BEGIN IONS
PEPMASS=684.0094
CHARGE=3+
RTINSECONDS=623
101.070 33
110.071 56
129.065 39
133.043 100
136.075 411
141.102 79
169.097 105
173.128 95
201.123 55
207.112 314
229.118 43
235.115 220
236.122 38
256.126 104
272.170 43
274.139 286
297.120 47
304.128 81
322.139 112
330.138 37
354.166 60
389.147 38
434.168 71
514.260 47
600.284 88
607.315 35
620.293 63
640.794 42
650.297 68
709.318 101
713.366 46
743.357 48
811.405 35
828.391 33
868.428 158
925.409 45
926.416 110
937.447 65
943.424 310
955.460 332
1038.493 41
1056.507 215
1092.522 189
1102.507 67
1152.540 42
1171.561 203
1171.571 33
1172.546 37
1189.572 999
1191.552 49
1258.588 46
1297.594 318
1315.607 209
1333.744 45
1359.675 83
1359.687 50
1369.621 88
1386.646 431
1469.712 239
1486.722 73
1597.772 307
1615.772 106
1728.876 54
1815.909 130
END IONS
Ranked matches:
1) YASLQQGLPHSGGFFSTPR - 99%
Share of listed intensity explained: 50%; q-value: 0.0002; Residues whose order the peaks leave open: Y1-A2, L4-Q6, G7-L8, G13-F14, F15-T17, P18-R19
Marked peaks: 101.07: Imm-Q | 110.07: Imm-H | 136.08: Imm-Y | 173.13: SL-CO internal | 201.12: SL internal | 207.11: a2 | 272.17: y2 | 304.13: b3-H2O | 322.14: b3 | 607.32: y5 | 811.41: y7 | 868.43: y8 | 937.45: y9-H2O | 955.46: y9 | 1092.52: y10 | 1171.56: y11-H2O | 1172.55: y11-NH3 | 1189.57: y11 | 1359.68: y13 | 1469.71: y14-H2O | 1597.77: y15-H2O | 1728.88: y16 | 1815.91: y17

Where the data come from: The sample: material: cells. The digestion used trypsin. Instrument of acquisition: Orbitrap Fusion Lumos.